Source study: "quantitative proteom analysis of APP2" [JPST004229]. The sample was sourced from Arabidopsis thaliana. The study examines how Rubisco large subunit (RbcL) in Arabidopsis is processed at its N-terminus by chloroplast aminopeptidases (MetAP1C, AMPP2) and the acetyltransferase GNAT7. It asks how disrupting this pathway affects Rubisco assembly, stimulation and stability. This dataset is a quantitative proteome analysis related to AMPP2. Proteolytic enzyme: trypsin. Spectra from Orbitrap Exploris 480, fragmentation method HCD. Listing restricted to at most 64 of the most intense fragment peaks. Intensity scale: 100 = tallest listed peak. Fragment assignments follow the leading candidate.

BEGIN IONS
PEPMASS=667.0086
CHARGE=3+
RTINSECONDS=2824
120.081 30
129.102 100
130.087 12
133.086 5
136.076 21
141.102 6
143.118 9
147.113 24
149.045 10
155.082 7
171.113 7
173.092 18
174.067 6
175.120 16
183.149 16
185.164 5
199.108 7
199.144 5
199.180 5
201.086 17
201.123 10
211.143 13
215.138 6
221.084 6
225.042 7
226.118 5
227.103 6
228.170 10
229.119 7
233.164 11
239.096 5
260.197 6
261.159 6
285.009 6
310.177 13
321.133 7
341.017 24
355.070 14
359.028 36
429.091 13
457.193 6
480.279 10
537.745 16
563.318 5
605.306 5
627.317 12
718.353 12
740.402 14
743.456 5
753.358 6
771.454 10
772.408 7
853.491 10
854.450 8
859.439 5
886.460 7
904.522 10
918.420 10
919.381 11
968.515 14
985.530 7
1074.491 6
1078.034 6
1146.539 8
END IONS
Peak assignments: 147.11 y1; 310.18 y2; 480.28 y4; 627.32 y5; 740.40 y6; 853.49 y7; 968.52 y8; 228.17 b2; 918.42 b8; 1146.54 b10; 129.10 y1-H2O; 130.09 y1-NH3; 563.32 y5-CH4SO; 211.14 b2-NH3; 457.19 internal PETE; 136.08 immonium Y
Suggested sequence: VKPETESM(ox)IDLLM(ox)GIYK, high
Modified residues: oxidation on M8 and oxidation on M13; Elemental formula: C88H147N19O29S2; Bonds covered: 9 of 16; Precursor neutral mass: 1998.004 Da; Residues the ladder does not order: V1-K2, P3-M8, G14-I15